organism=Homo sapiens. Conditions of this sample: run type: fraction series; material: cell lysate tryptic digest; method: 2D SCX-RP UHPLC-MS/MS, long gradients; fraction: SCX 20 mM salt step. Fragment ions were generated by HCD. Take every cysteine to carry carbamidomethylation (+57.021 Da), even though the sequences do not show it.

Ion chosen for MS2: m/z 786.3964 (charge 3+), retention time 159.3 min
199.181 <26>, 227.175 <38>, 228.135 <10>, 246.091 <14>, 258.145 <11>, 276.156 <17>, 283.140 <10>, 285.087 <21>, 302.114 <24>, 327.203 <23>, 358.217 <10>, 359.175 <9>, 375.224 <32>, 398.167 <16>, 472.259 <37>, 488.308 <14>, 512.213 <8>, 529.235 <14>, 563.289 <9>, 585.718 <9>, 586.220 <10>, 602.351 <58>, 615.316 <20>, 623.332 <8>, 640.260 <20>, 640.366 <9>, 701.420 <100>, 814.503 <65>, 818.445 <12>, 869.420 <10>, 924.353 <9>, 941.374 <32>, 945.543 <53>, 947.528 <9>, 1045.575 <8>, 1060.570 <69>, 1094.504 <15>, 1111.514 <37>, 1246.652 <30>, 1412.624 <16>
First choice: LLMNPANDGGQWDMLVNIVEK
Probability correct: 99%
Modifications: none | Monoisotopic mass: 2356.1555 Da | Share of listed intensity explained: 80% | Taxon: Homo sapiens | Precursor neutral mass: 2356.167 Da | Order not fixed by the main ion series: P5-D8, G9-Q11, E20-K21
Peak identities: y2 = 276.16 | y3 = 375.22 | y4 = 488.31 | y5 = 602.35 | y6 = 701.42 | y7 = 814.50 | y8 = 945.54 | y9 = 1060.57 | y10 = 1246.65 | b2 = 227.18 | b3 = 358.22 | b4 = 472.26 | b8 = 869.42 | b11 = 1111.51 | b13 = 1412.62 | y2-18 = 258.15 | y10-17^2 = 615.32 | a2 = 199.18 | internal NI = 228.14 | internal MN = 246.09 | internal NPA = 283.14 | internal WD = 302.11 | internal LVN = 327.20 | internal LMN = 359.18 | internal PAND = 398.17 | internal PANDGG = 512.21